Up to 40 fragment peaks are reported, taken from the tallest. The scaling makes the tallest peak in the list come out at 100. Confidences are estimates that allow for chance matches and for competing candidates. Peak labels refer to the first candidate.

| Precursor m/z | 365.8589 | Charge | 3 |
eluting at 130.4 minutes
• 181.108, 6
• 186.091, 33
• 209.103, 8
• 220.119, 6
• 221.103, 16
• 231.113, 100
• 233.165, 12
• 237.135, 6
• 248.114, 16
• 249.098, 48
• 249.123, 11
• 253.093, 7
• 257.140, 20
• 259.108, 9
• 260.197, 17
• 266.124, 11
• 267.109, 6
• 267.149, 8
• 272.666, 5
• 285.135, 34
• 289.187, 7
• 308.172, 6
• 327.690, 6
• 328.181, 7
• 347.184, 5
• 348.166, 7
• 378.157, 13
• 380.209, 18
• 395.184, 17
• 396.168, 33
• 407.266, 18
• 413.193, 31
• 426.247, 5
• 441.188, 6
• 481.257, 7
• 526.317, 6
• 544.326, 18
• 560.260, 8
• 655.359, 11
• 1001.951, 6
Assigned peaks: {"260.20": "y2 +LK", "407.27": "y3 +F", "544.33": "y4 +H", "272.67": "y4²⁺", "526.32": "y4-H2O", "655.36": "y5-NH3", "328.18": "y5-NH3²⁺", "259.11": "b2-H2O", "249.12": "a2"}
Assignment: EFFQHFLK
Match probability: 90%
Other possibilities: n/a
Mods: none | Molecular formula: C55H74N12O12 | Theoretical neutral mass: 1094.5549 Da | Error: -0.0 ppm | Explained intensity: 17% | Backbone bonds with an ion: 3 of 7 | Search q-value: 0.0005 | Source protein: Carotenoid phi-ring synthase (crtU, Q8KFK3) | Protein positions: 5-12 | Organism: Chlorobaculum tepidum | Observed mass: 1094.555 Da

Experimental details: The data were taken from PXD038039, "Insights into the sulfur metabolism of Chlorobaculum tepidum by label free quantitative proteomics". The material is from Chlorobaculum tepidum TLS. Recorded for this sample: material: whole cell lysate; time: 20 hours post incubation. Digestion protease: trypsin. Fragmentation type: HCD.